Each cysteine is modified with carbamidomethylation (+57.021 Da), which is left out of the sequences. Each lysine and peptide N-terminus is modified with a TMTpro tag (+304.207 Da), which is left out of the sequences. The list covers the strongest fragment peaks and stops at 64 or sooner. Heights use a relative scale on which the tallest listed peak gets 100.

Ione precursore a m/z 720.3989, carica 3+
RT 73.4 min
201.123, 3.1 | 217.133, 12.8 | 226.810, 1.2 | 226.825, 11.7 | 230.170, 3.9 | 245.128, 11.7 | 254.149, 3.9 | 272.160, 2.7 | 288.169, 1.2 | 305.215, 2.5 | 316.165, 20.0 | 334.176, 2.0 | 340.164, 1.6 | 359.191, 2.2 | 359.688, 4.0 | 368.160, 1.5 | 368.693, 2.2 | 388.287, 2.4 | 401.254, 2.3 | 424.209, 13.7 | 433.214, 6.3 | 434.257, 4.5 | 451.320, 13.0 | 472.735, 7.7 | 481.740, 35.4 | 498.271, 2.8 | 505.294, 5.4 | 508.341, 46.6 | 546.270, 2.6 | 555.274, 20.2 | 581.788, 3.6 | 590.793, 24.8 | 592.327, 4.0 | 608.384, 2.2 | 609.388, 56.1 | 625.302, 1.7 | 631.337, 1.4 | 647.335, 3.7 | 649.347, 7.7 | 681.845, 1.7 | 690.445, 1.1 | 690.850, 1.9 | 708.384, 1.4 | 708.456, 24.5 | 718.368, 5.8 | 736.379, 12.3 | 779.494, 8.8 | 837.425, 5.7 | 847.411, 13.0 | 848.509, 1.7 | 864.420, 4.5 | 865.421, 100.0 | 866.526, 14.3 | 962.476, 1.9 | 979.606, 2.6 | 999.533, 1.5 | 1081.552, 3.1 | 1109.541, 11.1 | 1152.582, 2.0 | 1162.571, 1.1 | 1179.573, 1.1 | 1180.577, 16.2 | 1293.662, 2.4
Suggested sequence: EASGSEPFAISAVTGK 0.99
Mods: only the fixed ones
Elemental formula: C83[13C]14H157N19[15N]4O31
Calculated mass: 2158.1767 Da
Mass error: -0.8 ppm
Backbone bonds with an ion: 15 of 15
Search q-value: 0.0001
Protein: GTPase Obg (obg, Q6MGS5)
Position in protein: 309-324
Protein's organism: Bdellovibrio bacteriovorus
Measured neutral mass: 2158.175 Da
Residues the ladder does not order: none
Peak labels:
ion	m/z
internal IS	201.123
internal PF-CO	217.133
internal PF	245.128
internal AIS-H2O	254.149
internal AIS	272.160
intact tag	305.215
internal PFA	316.165
internal SAVT	359.191
b1	434.257
y1	451.320
b2	505.294
y2	508.341
b3	592.327
y3	609.388
b4-H2O	631.337
b4	649.347
y4-H2O	690.445
a5	708.384
y4	708.456
b5-H2O	718.368
b5	736.379
y5	779.494
a6	837.425
b6-H2O	847.411
y6-H2O	848.509
b6	865.421
y6	866.526
b7	962.476
y7	979.606
a8	1081.552
b8	1109.541
a9	1152.582
b9-H2O	1162.571
b9	1180.577
b10	1293.662

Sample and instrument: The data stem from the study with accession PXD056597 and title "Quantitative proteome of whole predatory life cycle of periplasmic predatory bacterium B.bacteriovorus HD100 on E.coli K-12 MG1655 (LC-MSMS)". Origin (species): Bdellovibrio bacteriovorus HD100. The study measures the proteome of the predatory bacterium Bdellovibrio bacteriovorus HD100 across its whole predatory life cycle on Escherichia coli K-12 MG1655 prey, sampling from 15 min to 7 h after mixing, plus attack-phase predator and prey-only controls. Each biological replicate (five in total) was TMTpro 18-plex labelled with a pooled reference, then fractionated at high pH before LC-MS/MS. Sample conditions: strain: HD100 and K-12 MG1655; material: cell pellet; genotype: wild type; medium: Ca/HEPES buffer. Protein cleavage by trypsin. These spectra were measured on Orbitrap Fusion Lumos.